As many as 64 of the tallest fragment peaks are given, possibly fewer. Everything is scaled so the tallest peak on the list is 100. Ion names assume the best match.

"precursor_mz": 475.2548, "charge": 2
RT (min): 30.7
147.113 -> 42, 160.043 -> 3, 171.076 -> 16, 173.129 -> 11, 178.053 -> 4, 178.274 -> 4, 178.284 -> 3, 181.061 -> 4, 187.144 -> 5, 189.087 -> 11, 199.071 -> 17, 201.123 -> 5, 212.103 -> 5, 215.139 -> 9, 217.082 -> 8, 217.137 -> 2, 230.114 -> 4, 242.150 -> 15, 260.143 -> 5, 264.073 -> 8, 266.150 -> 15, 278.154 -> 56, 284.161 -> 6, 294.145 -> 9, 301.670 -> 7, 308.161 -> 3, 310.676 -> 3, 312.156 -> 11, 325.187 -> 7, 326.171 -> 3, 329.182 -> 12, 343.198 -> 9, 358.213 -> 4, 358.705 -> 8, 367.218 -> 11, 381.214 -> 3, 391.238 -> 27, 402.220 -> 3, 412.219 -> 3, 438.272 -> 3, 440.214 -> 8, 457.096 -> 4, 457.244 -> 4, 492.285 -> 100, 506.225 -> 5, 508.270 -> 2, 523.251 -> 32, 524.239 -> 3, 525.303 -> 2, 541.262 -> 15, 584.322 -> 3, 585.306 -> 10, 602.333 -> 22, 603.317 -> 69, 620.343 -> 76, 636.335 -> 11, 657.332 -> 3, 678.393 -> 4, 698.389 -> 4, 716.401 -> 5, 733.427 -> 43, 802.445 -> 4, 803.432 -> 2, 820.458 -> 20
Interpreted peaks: 492.285 is y4; 620.343 is y5; 603.317 is y5-NH3; 278.154 is y2; 733.427 is y6; 147.113 is y1; 391.238 is y3; 602.333 is y5-H2O; 820.458 is y7; 199.071 is b2-H2O; 541.262 is b5-H2O; 242.150 is int LQ; 329.182 is int SLQ; 189.087 is a2; 312.156 is b3-H2O; 367.218 is y6++; 173.129 is int SL-CO; 343.198 is int LQT; 215.139 is int TL; 358.705 is y6-NH3++; 440.214 is b4-H2O; 217.082 is b2; 301.670 is y5-H2O++; 325.187 is int LQT-H2O; 716.401 is y6-NH3; 260.143 is y2-H2O; 212.103 is int QT-H2O; 187.144 is int TL-CO; 201.123 is int SL; 358.213 is y6-H2O++; 230.114 is int QT; 802.445 is y7-H2O; 402.220 is y7-NH3++; 310.676 is y5++; 803.432 is y7-NH3
Top candidate: ESLQTLMK
Match confidence: very strong
Close rivals: none found
Formula: C40H72N10O14S
Calculated monoisotopic mass: 948.4950 Da
Precursor error: +0.0 ppm
Cleavages seen: 7 of 7
Neutral mass: 948.495 Da
Order not shown by the fragments: none

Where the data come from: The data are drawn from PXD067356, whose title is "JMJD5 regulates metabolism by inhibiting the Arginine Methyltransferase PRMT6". The study covers Homo sapiens and Mus musculus. Recorded for this sample: genotype: JMJD5 catalytically dead mutant. Protein digestion was performed with trypsin. Peptides were fragmented with HCD and the spectra were recorded on Orbitrap Fusion Lumos.